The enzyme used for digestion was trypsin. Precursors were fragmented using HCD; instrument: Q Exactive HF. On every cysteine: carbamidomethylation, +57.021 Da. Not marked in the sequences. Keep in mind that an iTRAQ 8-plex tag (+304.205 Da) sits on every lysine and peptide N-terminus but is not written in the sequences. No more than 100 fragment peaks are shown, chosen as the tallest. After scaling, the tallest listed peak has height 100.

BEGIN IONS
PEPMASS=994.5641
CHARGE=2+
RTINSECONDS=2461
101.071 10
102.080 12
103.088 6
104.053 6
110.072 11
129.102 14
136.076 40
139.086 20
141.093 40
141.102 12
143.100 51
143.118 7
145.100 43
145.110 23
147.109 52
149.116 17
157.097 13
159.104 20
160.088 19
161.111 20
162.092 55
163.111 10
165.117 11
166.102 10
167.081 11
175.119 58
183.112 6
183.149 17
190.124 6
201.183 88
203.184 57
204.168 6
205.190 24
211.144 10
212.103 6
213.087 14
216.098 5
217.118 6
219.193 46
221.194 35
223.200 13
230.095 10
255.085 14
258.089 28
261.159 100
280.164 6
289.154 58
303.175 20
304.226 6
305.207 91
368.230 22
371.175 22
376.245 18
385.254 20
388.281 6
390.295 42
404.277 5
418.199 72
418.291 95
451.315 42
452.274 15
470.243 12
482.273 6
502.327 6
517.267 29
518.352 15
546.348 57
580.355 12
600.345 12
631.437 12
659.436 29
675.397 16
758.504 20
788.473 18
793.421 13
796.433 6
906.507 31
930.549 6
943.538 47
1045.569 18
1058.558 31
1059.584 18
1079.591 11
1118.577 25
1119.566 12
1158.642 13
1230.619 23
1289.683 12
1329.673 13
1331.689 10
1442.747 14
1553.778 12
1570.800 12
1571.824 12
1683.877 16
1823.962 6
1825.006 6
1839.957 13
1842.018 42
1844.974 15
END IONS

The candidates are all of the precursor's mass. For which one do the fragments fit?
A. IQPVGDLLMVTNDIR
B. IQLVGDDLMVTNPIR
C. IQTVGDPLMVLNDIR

Answer: B

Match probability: 90%
Fragment matches:
| m/z | ion |
|---|---|
| 418.291 | b(1)+ |
| 175.119 | y(1)+ |
| 546.348 | b(2)+ |
| 943.538 | y(8)+ |
| 390.295 | a(1)+ |
| 1058.558 | y(9)+ |
| 659.436 | b(3)+ |
| 1230.619 | y(11)+ |
| 368.230 | y(3)-NH3+ |
| 385.254 | y(3)+ |
| 758.504 | b(4)+ |
| 1045.569 | b(7)+ |
| 1683.877 | b(13)-NH3+ |
| 518.352 | a(2)+ |
| 1442.747 | y(13)+ |
| 1158.642 | b(8)+ |
| 1329.673 | y(12)+ |
| 600.345 | y(5)+ |
| 631.437 | a(3)+ |
| 1289.683 | b(9)+ |
| 1553.778 | y(14)-NH3+ |
| 1570.800 | y(14)+ |
| 101.071 | immonium Q |
| 104.053 | immonium M |
| 930.549 | b(6)+ |
| 482.273 | y(4)-NH3+ |